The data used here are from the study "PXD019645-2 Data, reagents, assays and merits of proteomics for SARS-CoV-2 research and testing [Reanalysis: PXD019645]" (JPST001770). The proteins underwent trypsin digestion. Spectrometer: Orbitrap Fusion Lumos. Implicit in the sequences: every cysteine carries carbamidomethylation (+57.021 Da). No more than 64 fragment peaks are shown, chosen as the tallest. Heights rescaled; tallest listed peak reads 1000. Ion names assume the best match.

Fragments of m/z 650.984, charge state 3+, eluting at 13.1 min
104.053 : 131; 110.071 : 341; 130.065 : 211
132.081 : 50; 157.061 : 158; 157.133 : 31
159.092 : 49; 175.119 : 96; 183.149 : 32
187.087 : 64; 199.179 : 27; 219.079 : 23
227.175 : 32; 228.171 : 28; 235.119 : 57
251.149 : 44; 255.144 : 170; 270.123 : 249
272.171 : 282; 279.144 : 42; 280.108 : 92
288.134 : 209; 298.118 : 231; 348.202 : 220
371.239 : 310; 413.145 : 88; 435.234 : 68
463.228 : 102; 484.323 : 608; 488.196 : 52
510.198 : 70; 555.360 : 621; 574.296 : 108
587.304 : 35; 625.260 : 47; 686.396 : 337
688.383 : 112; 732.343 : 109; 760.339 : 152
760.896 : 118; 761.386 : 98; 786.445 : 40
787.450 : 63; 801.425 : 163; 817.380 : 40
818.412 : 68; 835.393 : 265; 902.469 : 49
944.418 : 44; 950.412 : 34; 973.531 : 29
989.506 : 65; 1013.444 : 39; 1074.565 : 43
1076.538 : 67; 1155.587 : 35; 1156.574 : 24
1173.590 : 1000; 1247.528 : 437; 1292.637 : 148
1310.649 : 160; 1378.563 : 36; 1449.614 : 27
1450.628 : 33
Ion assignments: 104.053 Imm-M; 110.071 Imm-H; 159.092 Imm-W; 175.119 y1; 235.119 int. HP; 251.149 int. LH; 255.144 y2-NH3; 272.171 y2; 288.134 a2; 298.118 b2-H2O; 348.202 int. PLH; 371.239 y3; 413.145 b3-H2O; 435.234 int. LHPS; 463.228 int. DPLH; 484.323 y4; 488.196 int. PSSTD; 510.198 b4-H2O; 555.360 y5; 587.304 y11++; 686.396 y6; 760.339 b6-H2O; 760.896 y14++; 801.425 y7; 818.412 y15++; 902.469 y8; 944.418 b8-H2O; 989.506 y9; 1076.538 y10; 1155.587 y11-H2O; 1156.574 y11-NH3; 1173.590 y11; 1247.528 b11-H2O; 1292.637 y12-H2O; 1310.649 y12; 1378.563 b12-H2O; 1449.614 b13-H2O; 1450.628 b13-H2O iso1
Candidate: EWDPLHPSSTDMALVPR (prob. 99%)
Chemical formula: C86H131N23O27S
Calculated mass: 1949.9305 Da
Bond coverage: 14 of 16
Measured neutral mass: 1949.930 Da